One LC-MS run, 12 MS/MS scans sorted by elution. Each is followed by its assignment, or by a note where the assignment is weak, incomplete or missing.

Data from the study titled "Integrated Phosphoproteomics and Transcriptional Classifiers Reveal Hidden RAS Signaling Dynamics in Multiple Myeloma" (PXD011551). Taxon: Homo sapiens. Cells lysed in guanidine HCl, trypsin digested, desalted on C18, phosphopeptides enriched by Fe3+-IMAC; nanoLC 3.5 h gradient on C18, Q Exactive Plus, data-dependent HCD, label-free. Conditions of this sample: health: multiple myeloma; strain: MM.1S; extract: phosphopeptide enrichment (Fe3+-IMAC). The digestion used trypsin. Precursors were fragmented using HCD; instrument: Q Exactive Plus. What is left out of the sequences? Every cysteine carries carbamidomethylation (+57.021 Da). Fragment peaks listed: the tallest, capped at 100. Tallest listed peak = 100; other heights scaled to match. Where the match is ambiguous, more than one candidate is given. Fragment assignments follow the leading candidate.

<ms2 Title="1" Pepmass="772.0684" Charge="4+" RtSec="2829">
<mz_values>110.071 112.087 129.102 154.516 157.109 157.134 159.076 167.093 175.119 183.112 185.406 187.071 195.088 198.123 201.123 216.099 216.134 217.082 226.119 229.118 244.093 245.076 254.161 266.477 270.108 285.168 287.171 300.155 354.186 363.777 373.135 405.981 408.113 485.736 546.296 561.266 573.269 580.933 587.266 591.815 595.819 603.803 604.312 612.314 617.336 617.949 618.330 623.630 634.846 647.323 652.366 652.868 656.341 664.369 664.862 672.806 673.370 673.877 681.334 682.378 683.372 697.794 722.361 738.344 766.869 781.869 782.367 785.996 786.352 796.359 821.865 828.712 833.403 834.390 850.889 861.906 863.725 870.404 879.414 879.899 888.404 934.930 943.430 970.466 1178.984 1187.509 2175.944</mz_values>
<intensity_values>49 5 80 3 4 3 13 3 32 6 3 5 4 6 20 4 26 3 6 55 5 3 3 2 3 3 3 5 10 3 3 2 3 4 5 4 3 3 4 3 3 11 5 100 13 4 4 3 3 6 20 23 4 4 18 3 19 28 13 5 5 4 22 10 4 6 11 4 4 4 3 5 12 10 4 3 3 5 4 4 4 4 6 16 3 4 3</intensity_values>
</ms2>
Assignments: immonium H (110.071), immonium R-NH3 (112.087), y1-H2O+ (157.109), y1+ (175.119), a2+ (201.123), b2+ (229.118), y2-H2O+ (285.168), internal ASK (287.171), b3+ (300.155), internal NEE (373.135), y9++ (485.736), y5+ (546.296), y11-NH3++ (603.803), y11++ (612.314), y6+ (617.336), b13-H3PO4++ (697.794), y14++ (796.359), y8+ (833.403), y9+ (970.466), y21-H3PO4++ (1178.984)
Rank 1: IDASKNEEDEGHS[Phospho]NSS[Phospho]PRHSEAATAQR at M+2
Match probability: 0.45
Runners-up: IDAS[Phospho]KNEEDEGHSNSS[Phospho]PRHSEAATAQR at M+2 (prob. 0.40)
Localization is not certain.

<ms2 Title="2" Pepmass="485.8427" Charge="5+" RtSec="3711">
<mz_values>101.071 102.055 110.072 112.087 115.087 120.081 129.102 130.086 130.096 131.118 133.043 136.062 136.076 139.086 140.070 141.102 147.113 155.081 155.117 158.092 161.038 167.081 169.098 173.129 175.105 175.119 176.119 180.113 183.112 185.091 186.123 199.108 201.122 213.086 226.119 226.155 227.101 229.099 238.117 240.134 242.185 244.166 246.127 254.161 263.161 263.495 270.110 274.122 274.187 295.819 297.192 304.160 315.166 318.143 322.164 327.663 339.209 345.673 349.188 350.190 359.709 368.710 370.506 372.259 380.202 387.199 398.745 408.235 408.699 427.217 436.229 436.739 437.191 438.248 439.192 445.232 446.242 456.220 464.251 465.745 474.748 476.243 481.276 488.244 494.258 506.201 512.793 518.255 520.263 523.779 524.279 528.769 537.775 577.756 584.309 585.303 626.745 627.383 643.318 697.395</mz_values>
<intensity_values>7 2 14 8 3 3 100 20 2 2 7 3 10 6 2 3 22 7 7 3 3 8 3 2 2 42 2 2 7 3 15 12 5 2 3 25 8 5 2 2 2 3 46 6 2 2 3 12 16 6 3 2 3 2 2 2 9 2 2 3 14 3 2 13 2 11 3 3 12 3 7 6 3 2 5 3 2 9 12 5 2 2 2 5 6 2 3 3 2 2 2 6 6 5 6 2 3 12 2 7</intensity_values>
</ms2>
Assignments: none
Rank 1: not identified

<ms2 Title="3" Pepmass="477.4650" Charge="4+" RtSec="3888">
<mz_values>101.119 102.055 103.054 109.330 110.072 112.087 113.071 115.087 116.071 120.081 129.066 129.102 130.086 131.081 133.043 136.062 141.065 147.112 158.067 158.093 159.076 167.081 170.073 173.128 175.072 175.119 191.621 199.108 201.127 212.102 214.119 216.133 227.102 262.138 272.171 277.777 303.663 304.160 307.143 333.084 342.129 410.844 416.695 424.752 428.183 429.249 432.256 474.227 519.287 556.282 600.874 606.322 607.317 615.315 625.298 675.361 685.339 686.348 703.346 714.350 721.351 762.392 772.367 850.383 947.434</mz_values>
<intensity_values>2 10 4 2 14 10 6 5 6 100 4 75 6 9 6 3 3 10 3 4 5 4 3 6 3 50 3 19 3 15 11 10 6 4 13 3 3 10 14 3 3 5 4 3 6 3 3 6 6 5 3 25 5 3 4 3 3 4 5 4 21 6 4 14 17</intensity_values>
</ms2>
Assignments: immonium E (102.055), immonium R-NH3 (112.087), immonium F (120.081), a2+ (131.081), b2-H2O+ (141.065), y1-NH3+ (158.093), b2+ (159.076), internal SS (175.072), y1+ (175.119), internal PE-CO (199.108), internal SK (216.133), internal PE (227.102), y5++ (303.663), y2+ (304.160), internal PED (342.129), y7-H2O++ (416.695), y3+ (432.256), y8++ (474.227), y4+ (519.287), y5+ (606.322), b8-H3PO4+ (714.350), y6+ (721.351), y7+ (850.383), y8+ (947.434)
Rank 1: ASSRVSGS[Phospho]FPEDSSKER at M+1
Match probability: 0.40
Runners-up: ASSRVS[Phospho]GSFPEDSSKER at M+1 (prob. 0.35); ASS[Phospho]RVSGSFPEDSSKER at M+1 (prob. 0.15)
Localization is not certain.

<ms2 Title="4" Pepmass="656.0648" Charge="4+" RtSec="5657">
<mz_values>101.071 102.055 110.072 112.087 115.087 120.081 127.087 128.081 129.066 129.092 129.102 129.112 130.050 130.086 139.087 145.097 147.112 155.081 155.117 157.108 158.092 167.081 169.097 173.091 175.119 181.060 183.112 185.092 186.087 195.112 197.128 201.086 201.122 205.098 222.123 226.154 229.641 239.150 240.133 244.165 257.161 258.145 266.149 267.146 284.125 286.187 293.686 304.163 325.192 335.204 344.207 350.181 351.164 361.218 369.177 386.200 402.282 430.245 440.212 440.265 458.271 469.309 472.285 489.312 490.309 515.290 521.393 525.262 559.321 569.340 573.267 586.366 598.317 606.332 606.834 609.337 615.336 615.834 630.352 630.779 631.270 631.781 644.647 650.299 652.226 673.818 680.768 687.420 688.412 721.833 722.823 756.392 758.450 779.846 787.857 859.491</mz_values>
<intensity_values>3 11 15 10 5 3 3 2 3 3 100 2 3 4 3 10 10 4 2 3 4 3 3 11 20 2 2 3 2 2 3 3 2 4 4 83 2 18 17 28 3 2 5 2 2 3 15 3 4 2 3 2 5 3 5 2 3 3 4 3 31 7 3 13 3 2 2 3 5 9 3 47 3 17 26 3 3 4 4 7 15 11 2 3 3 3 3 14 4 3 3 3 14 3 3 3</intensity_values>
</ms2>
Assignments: a1+ (101.071), immonium E (102.055), immonium H (110.072), immonium R-NH3 (112.087), b2-H2O++ (120.081), y1-H2O+ (129.102), immonium R (129.112), y1-NH3+ (130.086), y1+ (147.112), b3-NH3++ (185.092), b2-H2O+ (239.150), b2-NH3+ (240.133), b2+ (257.161), y2-NH3+ (286.187), y5++ (293.686), y6-H2O++ (335.204), y6++ (344.207), b3-NH3+ (369.177), b3+ (386.200), y3+ (402.282), y8++ (430.245), b4-NH3+ (440.212), y4-NH3+ (472.285), y4+ (489.312), y5-NH3+ (569.340), y5+ (586.366), b6-H2O+ (609.337), b11++ (631.270), y6+ (687.420), y7+ (758.450), y8+ (859.491)
Rank 1: QKEAGLS[Phospho]QSHDDLSNATATPSVRK at M+1
Match probability: 0.30
Runners-up: QKEAGLSQS[Phospho]HDDLSNATATPSVRK at M+1 (prob. 0.30); QKEAGLSQSHDDLS[Phospho]NATATPSVRK at M+1 (prob. 0.25)
Localization is not certain.

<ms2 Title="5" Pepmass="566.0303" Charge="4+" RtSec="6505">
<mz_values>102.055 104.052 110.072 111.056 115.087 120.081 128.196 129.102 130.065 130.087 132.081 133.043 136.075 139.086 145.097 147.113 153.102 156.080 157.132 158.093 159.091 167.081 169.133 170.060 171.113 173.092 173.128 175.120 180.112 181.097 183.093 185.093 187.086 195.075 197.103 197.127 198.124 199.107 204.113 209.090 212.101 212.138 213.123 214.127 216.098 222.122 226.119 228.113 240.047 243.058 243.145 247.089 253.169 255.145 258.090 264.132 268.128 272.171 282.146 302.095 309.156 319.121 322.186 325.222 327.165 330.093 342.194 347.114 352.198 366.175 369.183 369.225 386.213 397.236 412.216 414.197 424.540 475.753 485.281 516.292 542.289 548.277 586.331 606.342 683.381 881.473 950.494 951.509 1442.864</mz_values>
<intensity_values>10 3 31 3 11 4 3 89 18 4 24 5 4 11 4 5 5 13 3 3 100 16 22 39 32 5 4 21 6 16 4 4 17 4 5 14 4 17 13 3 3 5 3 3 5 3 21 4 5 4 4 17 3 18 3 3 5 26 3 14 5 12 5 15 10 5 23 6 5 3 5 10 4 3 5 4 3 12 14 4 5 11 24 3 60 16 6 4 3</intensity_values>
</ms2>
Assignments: immonium C(cam) (133.043), y1-NH3+ (158.093), immonium W (159.091), y1+ (175.120), y4++ (243.145), y2-NH3+ (255.145), y2+ (272.171), a2+ (319.121), internal KPV (325.222), y6++ (342.194), b2+ (347.114), y3-NH3+ (369.183), y3+ (386.213), internal PTVN (412.216), internal PTTN (414.197), y9-H3PO4++ (475.753), y4+ (485.281), internal PTTNK (542.289), y5+ (586.331), y6+ (683.381), y8+ (881.473), y9-H3PO4+ (950.494)
Rank 1: WCPTTNKPVKS[Phospho]PTPTVNPR at M+1
Match probability: 0.95
Runners-up: none close
Bond coverage: 8 of 18

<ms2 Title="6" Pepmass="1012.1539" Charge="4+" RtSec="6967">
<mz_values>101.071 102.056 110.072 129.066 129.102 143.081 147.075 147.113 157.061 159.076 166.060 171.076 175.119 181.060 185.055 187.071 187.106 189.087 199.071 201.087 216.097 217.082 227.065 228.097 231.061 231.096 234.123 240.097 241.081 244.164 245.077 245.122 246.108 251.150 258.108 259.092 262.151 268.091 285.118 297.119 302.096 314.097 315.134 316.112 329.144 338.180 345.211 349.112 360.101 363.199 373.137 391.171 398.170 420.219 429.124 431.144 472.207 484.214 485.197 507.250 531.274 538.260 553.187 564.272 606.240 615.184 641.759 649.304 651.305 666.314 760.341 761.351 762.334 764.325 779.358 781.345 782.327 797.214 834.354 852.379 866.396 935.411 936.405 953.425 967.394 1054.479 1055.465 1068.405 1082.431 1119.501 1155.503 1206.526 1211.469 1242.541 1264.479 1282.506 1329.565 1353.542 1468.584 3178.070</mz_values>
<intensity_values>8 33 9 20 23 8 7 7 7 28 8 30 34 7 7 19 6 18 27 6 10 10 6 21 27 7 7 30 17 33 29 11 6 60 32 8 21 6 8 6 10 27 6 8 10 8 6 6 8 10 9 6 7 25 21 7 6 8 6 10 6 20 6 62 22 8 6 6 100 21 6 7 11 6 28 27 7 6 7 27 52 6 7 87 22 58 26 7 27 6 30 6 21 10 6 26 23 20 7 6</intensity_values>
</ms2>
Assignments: immonium Q (101.071), immonium E (102.056), immonium H (110.072), internal AA (143.081), internal SA (159.076), internal TS-H2O (171.076), y1+ (175.119), internal DA (187.071), internal SV (187.106), internal TS (189.087), internal DT-H2O (199.071), internal AE (201.087), internal SQ (216.097), internal DT (217.082), internal DE-H2O (227.065), internal SSA-H2O (228.097), internal DD (231.061), internal EQ-H2O (240.097), internal DE (245.077), y2-NH3+ (245.122), internal SSA (246.108), b2+ (251.150), internal EQ (258.108), y2+ (262.151), internal DAD (302.096), internal DEA (316.112), internal AEQ (329.144), b3+ (338.180), internal DDE (360.101), y3+ (363.199), internal EQD (373.137), b7++ (391.171), y4+ (420.219), b9++ (484.214), y5+ (507.250), b5+ (538.260), y6+ (564.272), b11++ (606.240), b12++ (641.759), b6-NH3+ (649.304), y7+ (651.305), b6+ (666.314), y8-H2O+ (761.351), y8-NH3+ (762.334), b7-NH3+ (764.325), y8+ (779.358), b7+ (781.345), b8+ (852.379), y9+ (866.396), y10-H2O+ (935.411), y10-NH3+ (936.405), y10+ (953.425), b9+ (967.394), y11+ (1054.479), b10+ (1082.431), y12+ (1155.503), b11+ (1211.469), y13+ (1242.541), b12+ (1282.506), y14+ (1329.565), b13+ (1353.542), b14+ (1468.584)
Rank 1: LHSAEQDADDEAADDTDDTS[Phospho]SVTSSASSTTSSQSGSGTSR at M+2
Match probability: 0.20
Runners-up: LHSAEQDADDEAADDTDDTSS[Phospho]VTSSASSTTSSQSGSGTSR at M+2 (prob. 0.20); LHSAEQDADDEAADDT[Phospho]DDTSSVTSSASSTTSSQSGSGTSR at M+2 (prob. 0.15); LHSAEQDADDEAADDTDDTSSVTS[Phospho]SASSTTSSQSGSGTSR at M+2 (prob. 0.10)
Localization is not certain.

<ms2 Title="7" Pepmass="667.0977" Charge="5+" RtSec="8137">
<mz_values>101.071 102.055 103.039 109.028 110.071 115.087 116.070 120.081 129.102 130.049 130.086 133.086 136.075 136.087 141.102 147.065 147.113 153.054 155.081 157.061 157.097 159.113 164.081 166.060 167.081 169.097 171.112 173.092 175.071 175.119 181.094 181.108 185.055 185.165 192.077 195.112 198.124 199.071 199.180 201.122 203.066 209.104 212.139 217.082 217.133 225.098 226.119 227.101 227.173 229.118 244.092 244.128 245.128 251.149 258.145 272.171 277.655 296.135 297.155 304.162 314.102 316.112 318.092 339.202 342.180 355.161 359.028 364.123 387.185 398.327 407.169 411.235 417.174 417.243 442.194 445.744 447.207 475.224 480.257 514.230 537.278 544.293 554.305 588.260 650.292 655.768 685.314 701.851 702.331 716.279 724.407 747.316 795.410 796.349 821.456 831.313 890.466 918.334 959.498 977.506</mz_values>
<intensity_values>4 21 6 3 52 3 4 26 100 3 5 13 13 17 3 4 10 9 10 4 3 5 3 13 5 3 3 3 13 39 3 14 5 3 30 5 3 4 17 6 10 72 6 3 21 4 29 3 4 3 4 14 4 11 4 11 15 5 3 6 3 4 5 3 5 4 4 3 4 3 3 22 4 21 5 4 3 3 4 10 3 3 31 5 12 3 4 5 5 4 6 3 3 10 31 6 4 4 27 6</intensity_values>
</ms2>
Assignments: immonium Q (101.071), immonium E (102.055), immonium H (110.071), immonium F (120.081), y1+ (175.119), a2+ (181.108), b2+ (209.104), y4++ (277.655), b3+ (296.135), y2+ (304.162), internal EAD (316.112), internal DSD (318.092), internal PPF (342.180), internal SVEA (387.185), b4-H2O+ (407.169), y7++ (411.235), internal PFGD (417.174), y3+ (417.243), y8-H3PO4++ (445.744), b8++ (447.207), internal PPFGD (514.230), y4-NH3+ (537.278), y4+ (554.305), b6-H2O+ (650.292), y6+ (724.407), b14-H2O++ (747.316), b7+ (796.349), y7+ (821.456), y9-H3PO4+ (977.506)
Rank 1: AHSEKDQPPFGDSDDSVEADKSS[Phospho]PGIHLER at M+1
Match probability: 0.80
Runners-up: none close

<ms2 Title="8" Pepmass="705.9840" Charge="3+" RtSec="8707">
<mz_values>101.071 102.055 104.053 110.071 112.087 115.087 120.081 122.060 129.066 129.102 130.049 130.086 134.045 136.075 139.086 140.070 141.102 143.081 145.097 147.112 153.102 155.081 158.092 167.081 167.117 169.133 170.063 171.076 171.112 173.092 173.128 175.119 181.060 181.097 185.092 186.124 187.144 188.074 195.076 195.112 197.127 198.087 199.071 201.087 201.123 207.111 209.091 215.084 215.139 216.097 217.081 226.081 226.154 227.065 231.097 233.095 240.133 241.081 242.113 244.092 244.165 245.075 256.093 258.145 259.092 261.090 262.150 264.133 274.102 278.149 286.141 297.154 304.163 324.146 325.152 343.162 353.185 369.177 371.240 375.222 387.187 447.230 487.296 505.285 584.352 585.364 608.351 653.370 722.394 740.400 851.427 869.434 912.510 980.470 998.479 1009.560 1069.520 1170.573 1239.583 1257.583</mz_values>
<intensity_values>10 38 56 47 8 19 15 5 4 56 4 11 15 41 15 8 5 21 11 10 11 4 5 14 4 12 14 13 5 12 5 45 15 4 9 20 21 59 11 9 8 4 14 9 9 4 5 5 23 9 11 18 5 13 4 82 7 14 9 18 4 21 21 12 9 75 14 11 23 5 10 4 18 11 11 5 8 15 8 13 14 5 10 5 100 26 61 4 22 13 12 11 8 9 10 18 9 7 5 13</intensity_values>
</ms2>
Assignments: immonium E (102.055), immonium M (104.053), immonium R-NH3 (112.087), y1-NH3+ (158.092), y1+ (175.119), a2+ (233.095), internal GDT-H2O (256.093), b2+ (261.090), y2+ (262.150), internal GDT (274.102), internal IGD (286.141), internal IGDT (387.187), y4+ (487.296), y5+ (584.352), y6-H3PO4+ (653.370), y7-H3PO4+ (740.400), y9-H3PO4+ (998.479), y10-H3PO4+ (1069.520), y11-H3PO4+ (1170.573)
Rank 1: MEIGDTLSTAEESS[Phospho]PPKSR at M+1
Match probability: 0.65
Runners-up: none close

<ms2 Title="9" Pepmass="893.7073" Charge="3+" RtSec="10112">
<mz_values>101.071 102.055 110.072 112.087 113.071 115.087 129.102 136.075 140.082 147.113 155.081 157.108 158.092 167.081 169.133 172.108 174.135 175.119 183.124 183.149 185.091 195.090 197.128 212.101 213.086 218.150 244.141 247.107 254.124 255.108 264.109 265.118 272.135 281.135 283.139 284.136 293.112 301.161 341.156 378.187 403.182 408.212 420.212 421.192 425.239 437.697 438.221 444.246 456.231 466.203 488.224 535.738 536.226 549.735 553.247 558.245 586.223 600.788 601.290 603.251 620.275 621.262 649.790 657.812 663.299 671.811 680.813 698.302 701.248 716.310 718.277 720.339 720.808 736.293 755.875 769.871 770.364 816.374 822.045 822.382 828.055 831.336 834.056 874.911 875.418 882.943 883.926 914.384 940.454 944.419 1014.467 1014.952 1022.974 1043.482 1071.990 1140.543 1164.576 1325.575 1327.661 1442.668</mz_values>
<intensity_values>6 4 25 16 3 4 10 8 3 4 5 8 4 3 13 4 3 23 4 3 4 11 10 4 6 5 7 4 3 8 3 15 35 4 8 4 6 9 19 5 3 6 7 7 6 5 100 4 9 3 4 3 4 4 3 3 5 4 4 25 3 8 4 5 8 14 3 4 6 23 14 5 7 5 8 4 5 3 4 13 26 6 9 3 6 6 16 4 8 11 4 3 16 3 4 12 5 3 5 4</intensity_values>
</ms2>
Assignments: immonium H (110.072), immonium R-NH3 (112.087), immonium Y (136.075), internal GP (155.081), y1-H2O+ (157.108), y1-NH3+ (158.092), internal PS-H2O (167.081), internal PV-CO (169.133), y1+ (175.119), internal PS (185.091), internal HG (195.090), internal PV (197.128), internal NP (212.101), a2+ (244.141), b2-H2O+ (254.124), b2-NH3+ (255.108), b2+ (272.135), y3-H3PO4+ (301.161), b3-H3PO4+ (341.156), internal PVLD (425.239), b7-H3PO4++ (437.697), y4-H3PO4+ (438.221), b8-H3PO4++ (466.203), b4-H3PO4+ (488.224), y5-H3PO4+ (553.247), b10-H3PO4++ (558.245), b5-H3PO4+ (603.251), b12-H3PO4++ (671.811), y6-H3PO4+ (716.310), b6-H3PO4+ (718.277), b13-H3PO4++ (720.339), b12++ (720.808), b14-H3PO4++ (769.871), y14-H2O++ (816.374), y7-H3PO4+ (831.336), b15++ (875.418), y16-H3PO4++ (882.943), b16-H3PO4++ (883.926), y17-H3PO4++ (940.454), y8-H3PO4+ (944.419), b18-H3PO4++ (1022.974), y9-H3PO4+ (1043.482), y10-H3PO4+ (1140.543)
Rank 1: RDS[Phospho]FDDRGPSLNPVLDYDHGS[Phospho]R at M+1
Match probability: 0.99
Runners-up: none close
Bond coverage: 4 of 21

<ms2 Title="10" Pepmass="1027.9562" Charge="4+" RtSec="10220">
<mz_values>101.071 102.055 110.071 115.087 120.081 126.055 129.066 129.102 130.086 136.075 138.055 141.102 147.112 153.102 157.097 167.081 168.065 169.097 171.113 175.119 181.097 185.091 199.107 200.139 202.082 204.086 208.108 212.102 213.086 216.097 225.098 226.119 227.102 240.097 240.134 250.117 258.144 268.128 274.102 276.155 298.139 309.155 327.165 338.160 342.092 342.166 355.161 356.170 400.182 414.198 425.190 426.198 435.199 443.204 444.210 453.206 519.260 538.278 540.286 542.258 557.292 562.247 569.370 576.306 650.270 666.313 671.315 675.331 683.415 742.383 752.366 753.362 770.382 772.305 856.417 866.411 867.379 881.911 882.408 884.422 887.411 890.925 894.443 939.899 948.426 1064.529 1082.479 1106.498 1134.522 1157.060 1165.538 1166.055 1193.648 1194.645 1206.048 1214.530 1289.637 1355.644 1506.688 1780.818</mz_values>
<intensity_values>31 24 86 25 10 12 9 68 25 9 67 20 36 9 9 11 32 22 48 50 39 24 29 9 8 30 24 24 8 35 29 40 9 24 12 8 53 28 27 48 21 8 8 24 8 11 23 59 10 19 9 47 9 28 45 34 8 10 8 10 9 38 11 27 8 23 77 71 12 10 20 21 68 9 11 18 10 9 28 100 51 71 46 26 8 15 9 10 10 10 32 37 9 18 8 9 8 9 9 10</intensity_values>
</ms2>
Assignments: immonium Q (101.071), immonium E (102.055), immonium H (110.071), immonium F (120.081), internal AG (129.066), y1-H2O+ (129.102), y1-NH3+ (130.086), y1+ (147.112), internal GL (171.113), internal PT-H2O (181.097), internal DP-CO (185.091), internal PT (199.107), internal SN (202.082), internal NP (212.102), internal DP (213.086), internal SQ (216.097), internal HS (225.098), internal PQ (226.119), y2-H2O+ (258.144), y2+ (276.155), b3-H2O+ (338.160), internal PQE (355.161), b3+ (356.170), internal NPTS (400.182), internal PTSQ (414.198), b4-H2O+ (425.190), internal DVNP (426.198), y8-H2O++ (435.199), b4+ (443.204), y8++ (444.210), internal HSLD (453.206), b5-H2O+ (538.278), internal PTSQQ (542.258), y5+ (562.247), b6+ (671.315), y6+ (675.331), a7+ (742.383), b7-H2O+ (752.366), b7+ (770.382), b8-H2O+ (866.411), b8+ (884.422), y8+ (887.411), y17-H3PO4++ (890.925), y20++ (1082.479), y13-H3PO4+ (1355.644)
Rank 1: AFHSLDVNPTSQQDDSSNGLDPQEAGSRVS[Phospho]PDLGNDEK at M+2
Match probability: 0.70
Runners-up: AFHSLDVNPTSQQDDSSNGLDPQEAGS[Phospho]RVSPDLGNDEK at M+2 (prob. 0.15); AFHSLDVNPTSQQDDSSN[Deamidated]GLDPQEAGS[Phospho]RVSPDLGNDEK at M+1 (prob. 0.05)

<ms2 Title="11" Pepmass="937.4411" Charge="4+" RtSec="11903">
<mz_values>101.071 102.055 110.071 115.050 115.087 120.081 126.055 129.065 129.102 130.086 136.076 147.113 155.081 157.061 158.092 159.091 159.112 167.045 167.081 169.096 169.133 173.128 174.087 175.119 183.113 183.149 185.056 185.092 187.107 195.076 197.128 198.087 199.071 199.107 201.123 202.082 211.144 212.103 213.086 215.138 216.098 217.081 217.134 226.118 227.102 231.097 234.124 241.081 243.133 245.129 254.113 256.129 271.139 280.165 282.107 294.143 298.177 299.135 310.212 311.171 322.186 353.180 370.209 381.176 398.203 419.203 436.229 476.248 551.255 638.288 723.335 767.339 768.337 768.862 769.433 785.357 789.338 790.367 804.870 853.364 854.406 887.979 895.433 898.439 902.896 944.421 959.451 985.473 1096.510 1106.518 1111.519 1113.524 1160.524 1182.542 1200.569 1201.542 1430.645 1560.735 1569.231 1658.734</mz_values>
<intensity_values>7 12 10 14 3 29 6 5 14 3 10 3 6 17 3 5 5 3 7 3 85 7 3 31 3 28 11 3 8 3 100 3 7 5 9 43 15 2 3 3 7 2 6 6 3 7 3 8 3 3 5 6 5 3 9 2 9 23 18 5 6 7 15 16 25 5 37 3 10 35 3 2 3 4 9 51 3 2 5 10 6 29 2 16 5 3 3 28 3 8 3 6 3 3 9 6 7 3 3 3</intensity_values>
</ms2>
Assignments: immonium Q (101.071), immonium E (102.055), immonium H (110.071), immonium F (120.081), internal GA (129.065), y1-NH3+ (158.092), internal PV-CO (169.133), internal IS-CO (173.128), a2+ (174.087), y1+ (175.119), internal IS-H2O (183.113), internal IP-CO (183.149), b2-NH3+ (185.056), internal PV (197.128), internal SQ-H2O (198.087), internal ES-H2O (199.071), internal IS (201.123), b2+ (202.082), internal IP (211.144), internal NP (212.103), internal TE-H2O (213.086), internal SQ (216.098), internal ES (217.081), internal PF-CO (217.134), internal TE (231.097), internal PF (245.129), a3+ (271.139), internal PIS-H2O (280.165), b3-NH3+ (282.107), internal PIS (298.177), b3+ (299.135), internal PVI (310.212), internal NPV (311.171), y2+ (322.186), a4+ (370.209), b4-NH3+ (381.176), b4+ (398.203), y3-NH3+ (419.203), y3+ (436.229), internal QSLF (476.248), y4+ (551.255), y5+ (638.288), y6-H2O+ (767.339), y6-NH3+ (768.337), y6+ (785.357), y7+ (898.439), y8+ (985.473), y9-NH3+ (1096.510), y9+ (1113.524), y10-H2O+ (1182.542), y10+ (1200.569), y12+ (1430.645)
Rank 1: SNPVIPISSSNHSARS[Phospho]PFEGAVTESQSLFSDNFR at M+2
Match probability: 0.40
Runners-up: SNPVIPIS[Phospho]SSNHSARSPFEGAVTESQSLFSDNFR at M+2 (prob. 0.15); SNPVIPISS[Phospho]SNHSARSPFEGAVTESQSLFSDNFR at M+2 (prob. 0.10); SNPVIPISSS[Phospho]NHSARSPFEGAVTESQSLFSDNFR at M+2 (prob. 0.10)
Localization is not certain.

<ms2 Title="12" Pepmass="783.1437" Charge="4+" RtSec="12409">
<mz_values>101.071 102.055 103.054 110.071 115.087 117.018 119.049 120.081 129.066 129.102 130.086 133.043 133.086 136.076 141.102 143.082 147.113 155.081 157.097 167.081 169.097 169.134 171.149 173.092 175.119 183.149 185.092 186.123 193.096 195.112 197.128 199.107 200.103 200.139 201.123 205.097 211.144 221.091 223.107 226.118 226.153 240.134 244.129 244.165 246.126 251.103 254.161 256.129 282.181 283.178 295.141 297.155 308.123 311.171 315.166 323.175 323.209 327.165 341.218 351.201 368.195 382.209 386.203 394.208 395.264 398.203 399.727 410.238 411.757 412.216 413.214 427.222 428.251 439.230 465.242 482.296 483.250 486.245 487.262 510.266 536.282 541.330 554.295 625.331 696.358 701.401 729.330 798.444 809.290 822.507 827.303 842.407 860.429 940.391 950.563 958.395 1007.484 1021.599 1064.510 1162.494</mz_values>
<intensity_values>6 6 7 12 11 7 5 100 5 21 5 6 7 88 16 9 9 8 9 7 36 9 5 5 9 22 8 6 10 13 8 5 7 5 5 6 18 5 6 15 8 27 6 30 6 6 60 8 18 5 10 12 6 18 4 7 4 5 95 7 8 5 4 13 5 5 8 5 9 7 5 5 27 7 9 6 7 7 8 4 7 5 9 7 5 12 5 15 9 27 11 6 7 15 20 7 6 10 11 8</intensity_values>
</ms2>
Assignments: internal AG-CO (101.071), internal AA-CO (115.087), immonium F (120.081), internal AG (129.066), y1-H2O+ (129.102), y1-NH3+ (130.086), immonium Y (136.076), internal PA-CO (141.102), internal AA (143.082), y1+ (147.113), internal AT-H2O (155.081), internal SP-CO (157.097), internal SP-H2O (167.081), internal PA (169.097), internal AT (173.092), internal SP (185.092), internal GY-CO (193.096), internal PP (195.112), internal AAG (200.103), internal SL (201.123), internal FG (205.097), internal GY (221.091), internal YS-CO (223.107), internal GAP (226.118), y2-H2O+ (226.153), internal PAA (240.134), internal AAT (244.129), y2+ (244.165), internal YS (251.103), b2+ (254.161), internal SPA (256.129), internal PAL (282.181), internal AGAP (297.155), internal GYS (308.123), internal PAAA (311.171), internal AAAT (315.166), y3-H2O+ (323.209), internal SPAA (327.165), y3+ (341.218), internal PALL (395.264), y4-H2O+ (410.238), y8++ (411.757), internal PAAAT (412.216), y4+ (428.251), internal PALLS (482.296), b4-H3PO4+ (486.245), y5+ (541.330), y8+ (822.507), b7-H2O+ (827.303), b8-H3PO4+ (860.429), b8-H2O+ (940.391), y10+ (950.563), b8+ (958.395), b9-H3PO4+ (1007.484), y11+ (1021.599), b10-H3PO4+ (1064.510), b10+ (1162.494)
Rank 1: RPS[Phospho]YSSSLFGYSPAAATAAAAAGAPALLSPPK at M+1
Match probability: 0.55
Runners-up: RPSYS[Phospho]SSLFGYSPAAATAAAAAGAPALLSPPK at M+1 (prob. 0.20); RPSYSS[Phospho]SLFGYSPAAATAAAAAGAPALLSPPK at M+1 (prob. 0.10)
Localization is not certain.